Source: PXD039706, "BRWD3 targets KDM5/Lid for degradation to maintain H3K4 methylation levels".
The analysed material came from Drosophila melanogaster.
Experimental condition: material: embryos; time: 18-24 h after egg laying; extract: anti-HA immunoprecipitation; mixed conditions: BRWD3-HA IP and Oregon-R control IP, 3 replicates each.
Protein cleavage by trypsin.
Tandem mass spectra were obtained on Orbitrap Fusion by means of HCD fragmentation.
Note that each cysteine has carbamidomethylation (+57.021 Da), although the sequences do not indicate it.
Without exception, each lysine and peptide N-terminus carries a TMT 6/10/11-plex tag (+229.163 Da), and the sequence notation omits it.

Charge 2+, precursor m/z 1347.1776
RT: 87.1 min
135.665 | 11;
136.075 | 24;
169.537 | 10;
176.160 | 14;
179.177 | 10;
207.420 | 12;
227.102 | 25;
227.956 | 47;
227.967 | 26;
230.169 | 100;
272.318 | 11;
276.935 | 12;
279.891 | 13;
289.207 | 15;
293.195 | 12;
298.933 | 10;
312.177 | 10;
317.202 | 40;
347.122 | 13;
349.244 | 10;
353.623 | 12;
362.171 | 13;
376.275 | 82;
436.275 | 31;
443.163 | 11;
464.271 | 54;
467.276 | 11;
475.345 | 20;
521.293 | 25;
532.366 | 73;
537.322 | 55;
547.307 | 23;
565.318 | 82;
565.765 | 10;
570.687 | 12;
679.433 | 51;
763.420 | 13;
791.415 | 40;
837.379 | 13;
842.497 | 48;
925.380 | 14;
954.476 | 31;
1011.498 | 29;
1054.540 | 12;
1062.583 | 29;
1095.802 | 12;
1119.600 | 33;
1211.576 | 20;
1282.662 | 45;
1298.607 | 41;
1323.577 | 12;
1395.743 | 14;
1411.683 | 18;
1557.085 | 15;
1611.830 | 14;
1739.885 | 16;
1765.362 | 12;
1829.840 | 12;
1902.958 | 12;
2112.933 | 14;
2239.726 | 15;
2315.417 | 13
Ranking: {"SFTPEYGAESIYGGYYFGVK": "very strong, 99%"}
Chemical formula: C123[13C]8H183N23[15N]2O36
Intensity explained: 70%
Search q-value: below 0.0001
Protein match: Coatomer subunit beta' (beta'COP, O62621)
Protein positions: 425-444
Protein's organism: Drosophila melanogaster
Matched peaks: 376.275 (y1) | 475.345 (y2) | 532.366 (y3) | 679.433 (y4) | 842.497 (y5) | 1062.583 (y7) | 1119.600 (y8) | 1282.662 (y9) | 1395.743 (y10) | 1611.830 (y12) | 1739.885 (y14) | 1902.958 (y15) | 317.202 (b1) | 464.271 (b2) | 565.318 (b3) | 791.415 (b5) | 954.476 (b6) | 1011.498 (b7) | 1211.576 (b9) | 1298.607 (b10) | 1411.683 (b11) | 547.307 (b3-H2O) | 289.207 (a1) | 436.275 (a2) | 537.322 (a3) | 763.420 (a5) | 227.102 (internal PE) | 136.075 (immonium Y) | 230.169 (tag ion)